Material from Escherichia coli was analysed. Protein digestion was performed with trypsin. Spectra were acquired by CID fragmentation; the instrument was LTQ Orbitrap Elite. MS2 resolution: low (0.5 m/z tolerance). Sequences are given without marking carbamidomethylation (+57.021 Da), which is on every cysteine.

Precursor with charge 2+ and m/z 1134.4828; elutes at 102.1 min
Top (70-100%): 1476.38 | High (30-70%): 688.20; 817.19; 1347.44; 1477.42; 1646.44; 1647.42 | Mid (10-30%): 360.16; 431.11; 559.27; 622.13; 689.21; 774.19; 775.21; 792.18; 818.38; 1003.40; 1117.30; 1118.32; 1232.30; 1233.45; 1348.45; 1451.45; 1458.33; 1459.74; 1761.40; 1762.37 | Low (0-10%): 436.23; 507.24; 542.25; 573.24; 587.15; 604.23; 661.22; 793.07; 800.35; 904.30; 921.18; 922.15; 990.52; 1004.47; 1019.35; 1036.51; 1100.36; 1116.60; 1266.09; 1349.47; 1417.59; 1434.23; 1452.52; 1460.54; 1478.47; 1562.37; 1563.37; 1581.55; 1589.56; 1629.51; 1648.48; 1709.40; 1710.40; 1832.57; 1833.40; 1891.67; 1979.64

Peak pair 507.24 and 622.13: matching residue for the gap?
The match is aspartate (D): gap 114.89, residue mass 115.03.

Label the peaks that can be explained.
360.16 y3
431.11 y4
559.27 y5
688.20 y6
817.19 y7
1003.40 y8
1117.30 y9
1232.30 y10
1347.44 y11
1476.38 y12
1589.56 y13
1646.44 y14
1761.40 y15
1832.57 y16
990.52 y17++
436.23 b4
507.24 b5
622.13 b6
792.18 b8
921.18 b9
1036.51 b10
1451.45 b13
1709.40 b15
542.25 y5-NH3
800.35 y7-NH3
1100.36 y9-NH3
1458.33 y12-H2O
1629.51 y14-NH3
604.23 b6-H2O
661.22 b7-H2O
774.19 b8-H2O
775.21 b8-NH3
904.30 b9-NH3
1019.35 b10-NH3
1562.37 b14-H2O
1563.37 b14-NH3
1891.67 b17-NH3
689.21 y6 13C
793.07 b8 13C
818.38 y7 13C
1004.47 y8 13C
1118.32 y9 13C
1233.45 y10 13C
1348.45 y11 13C
1452.52 b13 13C
1477.42 y12 13C
1647.42 y14 13C
1833.40 y16 13C

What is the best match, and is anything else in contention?
SSNFADGIEDDNWEEQAANR (prob. 0.99)

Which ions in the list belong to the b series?
b4, b5, b6, b8, b9, b10, b13 and b15.

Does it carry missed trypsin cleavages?
Missed sites: 0.